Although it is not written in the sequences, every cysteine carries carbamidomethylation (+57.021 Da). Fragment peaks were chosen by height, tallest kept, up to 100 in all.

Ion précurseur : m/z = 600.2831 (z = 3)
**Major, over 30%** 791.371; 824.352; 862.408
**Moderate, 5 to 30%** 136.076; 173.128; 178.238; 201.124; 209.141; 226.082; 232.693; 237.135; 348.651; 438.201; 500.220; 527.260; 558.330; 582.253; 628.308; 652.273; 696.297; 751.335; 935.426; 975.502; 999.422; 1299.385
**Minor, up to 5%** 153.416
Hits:
1. HVDTENQIAYTHAGDK: secure, 99%
PTMs: none
Molecular formula: C76H115N23O28
Species: Trichoplusia ni
Neutral mass: 1797.827 Da
Marked peaks:
m/z 136.076: imm Y
m/z 209.141: a2
m/z 237.135: b2
m/z 348.651: b6++
m/z 527.260: y5
m/z 582.253: b5
m/z 628.308: y6
m/z 696.297: b6
m/z 791.371: y7
m/z 824.352: b7
m/z 862.408: y8

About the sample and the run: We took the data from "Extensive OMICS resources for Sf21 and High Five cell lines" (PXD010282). The study covers Spodoptera frugiperda and Trichoplusia ni. Recorded for this sample: strain: High Five; material: cells; extract: tryptic peptides, high pH reversed-phase prefractionated; method: MaxQuant Andromeda peak list, HCD FTMS. Enzyme: trypsin. Where isotope peaks gave a fragment's charge, it was converted to its singly charged m/z.